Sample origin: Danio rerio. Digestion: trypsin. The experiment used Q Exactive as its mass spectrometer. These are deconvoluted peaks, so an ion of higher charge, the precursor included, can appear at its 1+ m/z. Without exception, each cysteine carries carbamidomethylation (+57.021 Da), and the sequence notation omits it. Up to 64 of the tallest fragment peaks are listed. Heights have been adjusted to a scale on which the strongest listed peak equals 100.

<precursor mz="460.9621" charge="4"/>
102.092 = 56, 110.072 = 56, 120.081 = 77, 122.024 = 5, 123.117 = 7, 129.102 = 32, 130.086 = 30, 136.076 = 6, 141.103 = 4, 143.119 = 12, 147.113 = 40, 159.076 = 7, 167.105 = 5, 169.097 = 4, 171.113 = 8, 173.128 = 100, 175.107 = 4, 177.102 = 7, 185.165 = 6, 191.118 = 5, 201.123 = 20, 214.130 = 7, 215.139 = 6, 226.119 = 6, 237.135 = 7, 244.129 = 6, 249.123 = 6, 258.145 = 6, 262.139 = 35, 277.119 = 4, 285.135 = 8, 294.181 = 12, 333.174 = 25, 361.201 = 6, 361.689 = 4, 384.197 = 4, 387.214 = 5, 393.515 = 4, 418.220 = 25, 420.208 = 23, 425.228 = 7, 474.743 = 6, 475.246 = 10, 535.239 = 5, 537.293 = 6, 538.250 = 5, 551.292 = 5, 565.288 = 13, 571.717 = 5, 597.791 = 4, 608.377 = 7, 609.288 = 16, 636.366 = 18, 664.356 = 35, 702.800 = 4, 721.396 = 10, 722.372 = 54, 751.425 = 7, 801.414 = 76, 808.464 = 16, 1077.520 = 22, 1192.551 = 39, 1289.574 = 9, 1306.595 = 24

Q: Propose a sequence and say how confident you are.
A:
1. RGFGFVHFEDNDSADK - firm, 99%

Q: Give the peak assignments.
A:
110.072  Imm-H
120.081  Imm-F
129.102  y1-H2O
130.086  y1-NH3
147.113  y1
159.076  int SA
214.130  b2
237.135  int VH
244.129  y2-H2O
249.123  int FE-CO
262.139  y2
277.119  int FE
285.135  int HF
333.174  y3
361.201  b3
418.220  b4
420.208  y4
474.743  b8++
535.239  y5
537.293  a5
565.288  b5
664.356  b6
702.800  b12-NH3++
801.414  b7
1077.520  b9
1192.551  b10
1289.574  b11-NH3
1306.595  b11

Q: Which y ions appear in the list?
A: y1, y2, y3, y4 and y5.

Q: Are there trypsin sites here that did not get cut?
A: No cut occurred after R1, so the count is 1.

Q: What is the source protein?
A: Heterogeneous nuclear ribonucleoprotein A0b isoform X1 (hnrnpa0b, A0AC58H5Q9), residues 140 to 155.